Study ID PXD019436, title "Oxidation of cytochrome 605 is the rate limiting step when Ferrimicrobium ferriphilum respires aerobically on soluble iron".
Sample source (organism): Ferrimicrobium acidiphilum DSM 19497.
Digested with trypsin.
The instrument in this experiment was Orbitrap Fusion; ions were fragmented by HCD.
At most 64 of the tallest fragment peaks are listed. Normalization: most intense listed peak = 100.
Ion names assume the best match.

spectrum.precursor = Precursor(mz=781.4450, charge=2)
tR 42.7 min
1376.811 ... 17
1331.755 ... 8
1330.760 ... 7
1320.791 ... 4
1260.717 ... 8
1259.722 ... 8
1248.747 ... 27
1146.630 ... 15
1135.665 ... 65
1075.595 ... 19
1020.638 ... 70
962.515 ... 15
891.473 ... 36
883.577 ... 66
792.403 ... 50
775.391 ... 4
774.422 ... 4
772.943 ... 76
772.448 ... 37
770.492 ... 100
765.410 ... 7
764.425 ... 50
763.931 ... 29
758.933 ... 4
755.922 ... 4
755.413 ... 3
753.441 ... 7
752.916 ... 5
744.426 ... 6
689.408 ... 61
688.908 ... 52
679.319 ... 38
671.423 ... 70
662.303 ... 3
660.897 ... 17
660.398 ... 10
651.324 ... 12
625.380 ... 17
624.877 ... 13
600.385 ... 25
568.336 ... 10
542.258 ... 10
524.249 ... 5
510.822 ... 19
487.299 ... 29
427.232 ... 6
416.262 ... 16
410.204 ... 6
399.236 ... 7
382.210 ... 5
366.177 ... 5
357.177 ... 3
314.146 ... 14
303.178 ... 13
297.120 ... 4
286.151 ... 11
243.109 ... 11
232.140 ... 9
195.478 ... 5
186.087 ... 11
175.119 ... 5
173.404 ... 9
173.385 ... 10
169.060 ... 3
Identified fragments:
169.060	b2-17
175.119	y1
186.087	b2
232.140	y2
243.109	b3
286.151	y3-17
297.120	b4-17
303.178	y3
314.146	b4
357.177	int. GALD
366.177	int. LDH
399.236	y4-17
410.204	b5-17
416.262	y4
427.232	b5
487.299	y5
510.822	y10(2+)
524.249	b6-18
542.258	b6
568.336	y11(2+)
600.385	y6
624.877	y12(2+)
625.380	y12(2+) isotope
651.324	a7
660.398	y13(2+)
671.423	y7
679.319	b7
688.908	y14(2+)
689.408	y14(2+) isotope
744.426	y15-17(2+)
770.492	y8
772.448	precursor-18(2+)
772.943	precursor-17(2+)
792.403	b8
883.577	y9
891.473	b9
962.515	b10
1020.638	y10
1075.595	b11
1135.665	y11
1146.630	b12
1248.747	y12
1259.722	b13
1260.717	b13 isotope
1330.760	b14
1331.755	b14 isotope
1376.811	y14
Top hit: GQGALDHLVALALAGR
Reliability: 99%
Modifications: none
Elemental formula: C68H116N22O20
Bonds covered: 14 of 15
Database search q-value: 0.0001
Precursor neutral mass: 1560.875 Da
Stretches of unproven order: G1-Q2